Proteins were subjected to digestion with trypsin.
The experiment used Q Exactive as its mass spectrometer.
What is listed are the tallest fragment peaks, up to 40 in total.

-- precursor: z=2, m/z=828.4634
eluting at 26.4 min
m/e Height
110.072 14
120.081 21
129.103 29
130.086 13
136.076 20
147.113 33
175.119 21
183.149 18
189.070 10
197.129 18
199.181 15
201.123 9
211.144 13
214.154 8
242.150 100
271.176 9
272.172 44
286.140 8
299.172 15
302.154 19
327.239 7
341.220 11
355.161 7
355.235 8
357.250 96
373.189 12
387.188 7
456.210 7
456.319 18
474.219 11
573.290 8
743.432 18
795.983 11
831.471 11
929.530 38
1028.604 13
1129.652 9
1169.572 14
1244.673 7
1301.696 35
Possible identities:
1) GAIIGDTVVSGTEVPIK | 0.99
Formula: C73H126N18O25 | Explained intensity: 64% | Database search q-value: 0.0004 | Residues whose order the peaks leave open: G1-I3, V9-S10, G11-E13, P15-I16
Assignments: {"y1-H2O": 129.103, "y1-NH3": 130.086, "y1": 147.113, "internal PI-CO": 183.149, "internal VP": 197.129, "internal TV": 201.123, "internal PI": 211.144, "a3": 214.154, "b3": 242.150, "internal IGD": 286.140, "a4": 327.239, "b4": 355.235, "y3": 357.250, "internal IGDT": 387.188, "y4": 456.319, "y7": 743.432, "y9": 929.530, "y10": 1028.604, "y11": 1129.652, "y12": 1244.673, "y13": 1301.696}